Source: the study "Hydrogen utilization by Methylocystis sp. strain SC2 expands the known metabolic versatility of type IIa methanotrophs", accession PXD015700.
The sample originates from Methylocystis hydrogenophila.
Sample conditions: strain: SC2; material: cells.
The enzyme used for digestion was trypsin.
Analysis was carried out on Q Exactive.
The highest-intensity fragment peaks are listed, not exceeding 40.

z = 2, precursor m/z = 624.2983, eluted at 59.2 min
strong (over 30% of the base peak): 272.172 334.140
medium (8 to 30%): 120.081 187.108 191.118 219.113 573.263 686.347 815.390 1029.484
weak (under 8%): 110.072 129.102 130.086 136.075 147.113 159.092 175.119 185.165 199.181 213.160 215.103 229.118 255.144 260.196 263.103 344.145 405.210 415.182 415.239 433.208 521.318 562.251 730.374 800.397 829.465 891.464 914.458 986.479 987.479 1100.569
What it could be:
1. AFDVEIGEDPR (confidence 99%)
Mods: none
Chemical formula: C54H82N14O20
Monoisotopic mass: 1246.5830 Da
Mass error: -0.7 ppm
Matched intensity: 80%
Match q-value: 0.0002
Precursor neutral mass: 1246.582 Da
Stretches of unproven order: A1-F2, G7-D9
Peak identities:
mz,ion
272.172,y(2)
334.140,b(3)
191.118,a(2)
120.081,immonium F
815.390,y(7)
573.263,y(5)
686.347,y(6)
219.113,b(2)
1029.484,y(9)
187.108,int DV-28
175.119,y(1)
263.103,int FD
914.458,y(8)
562.251,b(5)
405.210,a(4)
344.145,int DVE
229.118,int VE
215.103,int DV
433.208,b(4)
255.144,y(2)-17
415.182,int IGED